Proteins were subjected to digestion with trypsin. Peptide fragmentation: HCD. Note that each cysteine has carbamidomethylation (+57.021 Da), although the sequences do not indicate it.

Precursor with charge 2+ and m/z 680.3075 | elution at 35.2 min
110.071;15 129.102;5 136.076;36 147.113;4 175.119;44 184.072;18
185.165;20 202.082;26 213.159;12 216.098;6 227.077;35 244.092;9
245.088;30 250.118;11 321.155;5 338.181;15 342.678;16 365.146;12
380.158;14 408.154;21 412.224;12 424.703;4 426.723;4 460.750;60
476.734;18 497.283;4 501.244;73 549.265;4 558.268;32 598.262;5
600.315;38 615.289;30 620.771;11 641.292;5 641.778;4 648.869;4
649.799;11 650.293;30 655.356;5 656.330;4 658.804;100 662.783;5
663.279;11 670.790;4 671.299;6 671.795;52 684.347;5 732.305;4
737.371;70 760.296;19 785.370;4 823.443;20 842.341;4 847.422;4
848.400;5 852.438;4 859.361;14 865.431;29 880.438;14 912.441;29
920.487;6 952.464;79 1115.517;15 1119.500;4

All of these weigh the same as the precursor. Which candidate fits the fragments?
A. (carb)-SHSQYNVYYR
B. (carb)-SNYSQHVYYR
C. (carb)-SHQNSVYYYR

Best fit: B
Matched ions (b and y): 7 for A, 15 for B and 5 for C.

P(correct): 99%
Explained peaks: 175.119 y1 | 338.181 y2 | 501.244 y3 | 600.315 y4 | 737.371 y5 | 865.431 y6 | 952.464 y7 | 476.734 y7++ | 1115.517 y8 | 558.268 y8++ | 615.289 y9++ | 245.088 b2 | 408.154 b3 | 760.296 b6 | 859.361 b7 | 321.155 y2-NH3 | 848.400 y6-NH3 | 424.703 y6-NH3++ | 549.265 y8-H2O++ | 227.077 b2-H2O | 842.341 b7-NH3 | 380.158 a3 | 732.305 a6 | 671.299 prec-H2O++ | 671.795 prec-NH3++ | 216.098 internal SQ | 365.146 internal NYS | 110.071 H immonium | 136.076 Y immonium